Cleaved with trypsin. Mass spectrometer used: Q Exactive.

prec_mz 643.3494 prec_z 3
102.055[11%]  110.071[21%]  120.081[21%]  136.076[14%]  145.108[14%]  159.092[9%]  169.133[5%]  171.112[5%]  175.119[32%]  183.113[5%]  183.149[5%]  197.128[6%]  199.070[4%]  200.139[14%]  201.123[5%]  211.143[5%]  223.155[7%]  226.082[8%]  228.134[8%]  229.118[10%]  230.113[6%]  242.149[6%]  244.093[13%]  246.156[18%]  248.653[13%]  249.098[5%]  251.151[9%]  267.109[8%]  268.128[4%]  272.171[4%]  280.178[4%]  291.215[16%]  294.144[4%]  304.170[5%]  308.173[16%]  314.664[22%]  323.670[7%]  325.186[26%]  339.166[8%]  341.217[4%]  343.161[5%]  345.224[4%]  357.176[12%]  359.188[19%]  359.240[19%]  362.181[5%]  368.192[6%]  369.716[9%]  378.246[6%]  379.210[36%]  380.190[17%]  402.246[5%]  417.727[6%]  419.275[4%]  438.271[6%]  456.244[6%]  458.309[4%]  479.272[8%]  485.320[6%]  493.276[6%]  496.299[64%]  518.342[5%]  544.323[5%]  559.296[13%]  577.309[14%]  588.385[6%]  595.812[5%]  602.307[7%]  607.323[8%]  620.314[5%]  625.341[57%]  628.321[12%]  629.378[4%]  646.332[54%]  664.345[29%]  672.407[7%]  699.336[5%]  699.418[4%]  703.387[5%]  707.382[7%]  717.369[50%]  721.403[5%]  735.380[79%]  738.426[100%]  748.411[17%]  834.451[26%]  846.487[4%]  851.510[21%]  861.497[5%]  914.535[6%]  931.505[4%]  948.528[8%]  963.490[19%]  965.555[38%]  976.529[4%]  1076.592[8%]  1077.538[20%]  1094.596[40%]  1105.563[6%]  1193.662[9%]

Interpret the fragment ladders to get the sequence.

For precursor m/z 643.3494 and charge 3+: neutral mass 1927.026 Da.

Here is the y series, read from the C-terminus and starting from water plus a proton (19.018):
y1 175.119: +156.101 = R
y2 246.156: +71.037 = A
y3 359.240: +113.084 = L/I
y4 496.299: +137.059 = H
y5 625.341: +129.042 = E
y6 738.426: +113.085 = L/I
y7 851.510: +113.084 = L/I
y8 965.555: +114.045 = N
y9 1094.596: +129.041 = E
y10 1193.662: +99.066 = V
From the last y ion to the intact peptide (MH+): 734.37 = an open gap

Starting from a proton (1.007), the b series reads from the N-terminus:
b1 308.173: +307.166 = Y with the terminal +144.10
b2 379.210: +71.037 = A
b4 577.309: +198.099 = perhaps P + T (order unknown)
b5 664.345: +87.036 = S
b6 735.380: +71.035 = A
b7 834.451: +99.071 = V
b8 963.490: +129.039 = E
b9 1077.538: +114.048 = N

The steps fix (itraq4)-YA[198.099]SAVENLLEHLAR, where a mass stands for residues that they leave open. Read L as L or I.

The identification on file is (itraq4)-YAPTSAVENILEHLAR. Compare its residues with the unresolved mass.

198.099: PT, 198.100 by calculation
Total: 1927.029 Da calculated, 1927.026 Da from the precursor.

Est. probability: 99%
What each peak is: immonium E = 102.055; immonium H = 110.071; immonium Y = 136.076; cleaved tag = 145.108; internal-AV = 171.112; y_1 = 175.119; internal-NI-CO = 200.139; internal-VE-CO = 201.123; internal-HL-CO = 223.155; internal-EN-H2O = 226.082; internal-NI = 228.134; internal-VE = 229.118; internal-EN = 244.093; y_2 = 246.156; y_4^2+ = 248.653; internal-EH-H2O = 249.098; internal-HL = 251.151; internal-EH = 267.109; a_1 = 280.178; y_5-H2O^2+ = 304.170; b_1 = 308.173; internal-ENI-H2O = 339.166; internal-NIL = 341.217; internal-VEN = 343.161; internal-ENI = 357.176; y_3 = 359.240; internal-LEH-H2O = 362.181; y_6^2+ = 369.716; b_2 = 379.210; internal-LEH = 380.190; internal-VENI = 456.244; y_4-NH3 = 479.272; internal-ILEH = 493.276; y_4 = 496.299; b_4-H2O = 559.296; b_4 = 577.309; y_5 = 625.341; b_5-H2O = 646.332; b_5 = 664.345; a_6 = 707.382; b_6-H2O = 717.369; y_6-NH3 = 721.403; b_6 = 735.380; y_6 = 738.426; b_7 = 834.451; y_7 = 851.510; y_8-NH3 = 948.528; b_8 = 963.490; y_8 = 965.555; y_9-H2O = 1076.592; b_9 = 1077.538; y_9 = 1094.596; y_10 = 1193.662